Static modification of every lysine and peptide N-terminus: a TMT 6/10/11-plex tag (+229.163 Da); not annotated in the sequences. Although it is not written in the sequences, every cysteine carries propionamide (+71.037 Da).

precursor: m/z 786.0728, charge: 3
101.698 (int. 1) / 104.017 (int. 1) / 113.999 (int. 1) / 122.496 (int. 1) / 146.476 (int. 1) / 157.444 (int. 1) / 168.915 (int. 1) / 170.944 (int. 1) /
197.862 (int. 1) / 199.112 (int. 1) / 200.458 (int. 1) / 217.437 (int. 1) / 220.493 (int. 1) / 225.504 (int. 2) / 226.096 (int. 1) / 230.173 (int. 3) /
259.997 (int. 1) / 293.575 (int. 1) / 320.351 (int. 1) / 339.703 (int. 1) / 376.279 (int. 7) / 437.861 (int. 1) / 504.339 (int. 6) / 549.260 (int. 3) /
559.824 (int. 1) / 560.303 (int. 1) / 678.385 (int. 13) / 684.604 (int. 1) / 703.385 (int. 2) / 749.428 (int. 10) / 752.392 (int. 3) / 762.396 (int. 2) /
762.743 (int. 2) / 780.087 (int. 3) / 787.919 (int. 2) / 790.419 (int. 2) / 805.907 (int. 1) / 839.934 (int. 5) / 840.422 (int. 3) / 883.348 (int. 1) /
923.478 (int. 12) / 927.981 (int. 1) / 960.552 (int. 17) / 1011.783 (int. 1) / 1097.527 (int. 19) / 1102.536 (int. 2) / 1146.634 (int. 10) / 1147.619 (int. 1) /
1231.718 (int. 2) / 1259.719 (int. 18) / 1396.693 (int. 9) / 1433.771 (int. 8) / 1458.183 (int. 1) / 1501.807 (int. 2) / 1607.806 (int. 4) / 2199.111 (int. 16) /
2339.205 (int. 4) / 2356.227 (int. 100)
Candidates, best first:
  KEEDWICCACQK (prob. 0.99)
Modifications: only the fixed ones
Precursor mass error: -1.2 ppm
Matched intensity: 77%
Cleavages seen: 8 of 11
Taxon: Mus musculus
Marked peaks: 2356.23 is prec; 1097.53 is y6; 1259.72 is b6; 960.55 is b4; 678.39 is y3; 923.48 is y5; 1146.63 is b5; 749.43 is y4; 1396.69 is y8; 1433.77 is b7; 376.28 is y1; 504.34 is y2; 839.93 is b9++; 1607.81 is b8; 230.17 is cleaved tag; 780.09 is prec-H2O+++; 549.26 is y6++; 1231.72 is a6; 339.70 is y3++

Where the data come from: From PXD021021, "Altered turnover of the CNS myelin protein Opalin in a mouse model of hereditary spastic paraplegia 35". The sample analysed here came from Mus musculus. Conditions of this sample: material: brain myelin; mixed conditions: wild type and FA2H knockout at 6, 13 and 17 months. Enzymatic digestion was performed using trypsin. Instrument of acquisition: LTQ Orbitrap Velos. Multiply charged fragments may be listed at their singly charged m/z, since the data were charge-deconvoluted.